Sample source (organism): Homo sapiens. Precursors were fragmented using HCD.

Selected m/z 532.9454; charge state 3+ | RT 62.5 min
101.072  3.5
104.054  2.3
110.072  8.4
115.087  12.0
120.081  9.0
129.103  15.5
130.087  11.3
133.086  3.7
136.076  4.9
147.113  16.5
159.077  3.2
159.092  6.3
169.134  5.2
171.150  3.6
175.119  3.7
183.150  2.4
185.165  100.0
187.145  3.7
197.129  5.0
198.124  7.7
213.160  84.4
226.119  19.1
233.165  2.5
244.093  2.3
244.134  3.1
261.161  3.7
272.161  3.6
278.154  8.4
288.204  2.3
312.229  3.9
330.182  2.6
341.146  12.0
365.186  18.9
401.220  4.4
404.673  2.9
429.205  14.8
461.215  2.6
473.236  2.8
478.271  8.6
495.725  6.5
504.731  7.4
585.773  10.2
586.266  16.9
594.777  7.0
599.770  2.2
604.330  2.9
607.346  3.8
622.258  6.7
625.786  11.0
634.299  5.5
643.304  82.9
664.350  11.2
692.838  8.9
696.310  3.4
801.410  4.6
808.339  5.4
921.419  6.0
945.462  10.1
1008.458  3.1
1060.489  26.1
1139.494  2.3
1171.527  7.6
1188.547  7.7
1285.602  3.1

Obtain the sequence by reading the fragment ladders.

The precursor's neutral mass is 1595.814 Da, given m/z 532.9454 and charge 3+.

Here is the y series, read from the C-terminus and starting from water plus a proton (19.018):
y1 147.113: +128.095 = K
y2 278.154: +131.041 = M
y3 365.186: +87.032 = S
y4 478.271: +113.085 = L/I
y5 664.350: +186.079 = W
y6 801.410: +137.060 = H
y8 945.462: +144.052 = possibly G + S (order not shown)
y9 1060.489: +115.027 = D
y10 1188.547: +128.058 = Q
y11 1285.602: +97.055 = P
Intact peptide (MH+) less the final y ion: 311.22 = a stretch of undetermined residues

b ions read from the N-terminal end; the starting point is a proton (1.007):
b2 213.160: +212.153 = possibly L/I + V (order not shown)
b3 312.229: +99.069 = V

Reading, N- to C-terminus: <212.153>VPQD<144.052>HWLSMK (unresolved stretches are given as masses). Read L as L or I.

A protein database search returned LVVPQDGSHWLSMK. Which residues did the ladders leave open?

Gap 212.153 -> LV (212.152)
Gap 144.052 -> GS (144.053)
Whole peptide: calculated 1595.813 Da, measured 1595.814.

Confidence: 99%
Matched peaks: 101.072 = imm Q, 104.054 = imm M, 110.072 = imm H, 129.103 = y(1)-H2O, 130.087 = y(1)-NH3, 147.113 = y(1), 159.092 = imm W, 169.134 = internal-VP-CO, 185.165 = a(2), 197.129 = internal-VP, 198.124 = internal-PQ-CO, 213.160 = b(2), 226.119 = internal-PQ, 244.093 = internal-QD, 278.154 = y(2), 312.229 = b(3), 341.146 = internal-PQD, 365.186 = y(3), 429.205 = y(11) 3+, 473.236 = y(8) 2+, 478.271 = y(4), 585.773 = y(10)-H2O 2+, 586.266 = y(10)-NH3 2+, 594.777 = y(10) 2+, 622.258 = internal-PQDGSH, 634.299 = y(11)-H2O 2+, 643.304 = y(11) 2+, 664.350 = y(5), 692.838 = y(12) 2+, 801.410 = y(6), 945.462 = y(8), 1060.489 = y(9), 1171.527 = y(10)-NH3, 1188.547 = y(10), 1285.602 = y(11)